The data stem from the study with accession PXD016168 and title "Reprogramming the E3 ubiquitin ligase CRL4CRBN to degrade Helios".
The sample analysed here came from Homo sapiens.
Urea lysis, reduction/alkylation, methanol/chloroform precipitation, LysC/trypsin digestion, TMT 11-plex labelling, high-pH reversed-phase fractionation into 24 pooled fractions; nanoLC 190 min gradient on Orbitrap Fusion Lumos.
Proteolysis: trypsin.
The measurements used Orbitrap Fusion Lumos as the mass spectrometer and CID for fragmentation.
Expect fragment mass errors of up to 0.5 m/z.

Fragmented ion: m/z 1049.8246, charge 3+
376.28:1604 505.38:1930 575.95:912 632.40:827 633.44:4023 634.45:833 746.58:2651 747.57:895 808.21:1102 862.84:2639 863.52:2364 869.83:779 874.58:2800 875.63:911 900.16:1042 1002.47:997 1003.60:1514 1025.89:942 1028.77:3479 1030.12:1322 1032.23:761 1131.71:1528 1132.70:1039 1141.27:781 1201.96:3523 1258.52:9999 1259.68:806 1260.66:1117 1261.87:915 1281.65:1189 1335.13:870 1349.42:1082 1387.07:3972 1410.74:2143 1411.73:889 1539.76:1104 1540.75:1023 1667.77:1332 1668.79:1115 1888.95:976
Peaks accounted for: 1258.52 [y18++ or b18++], 633.44 [y3], 1387.07 [b20++], 1201.96 [y17++ or b17++], 874.58 [y5], 746.58 [y4], 862.84 [b12++], 1410.74 [b9], 505.38 [y2], 376.28 [y1], 1131.71 [y7], 1003.60 [b6], 1667.77 [b11], 1281.65 [b8], 1260.66 [y8], 1668.79 [b11 13C], 1539.76 [b10], 1132.70 [y7 13C], 1540.75 [b10 13C], 575.95 [b7++], 875.63 [y5 13C], 747.57 [y4 13C], 1411.73 [b9 13C], 634.45 [y3 13C], 632.40 [b3], 869.83 [y12++]
Best match: (+229.16)-C(+57.02)LELEEM(+15.99)MEEQGYEEQQIQEK(+229.16), probability 0.80 / (+229.16)-C(+57.02)LELEEMM(+15.99)EEQGYEEQQIQEK(+229.16), probability 0.20
The site of the modification is ambiguous.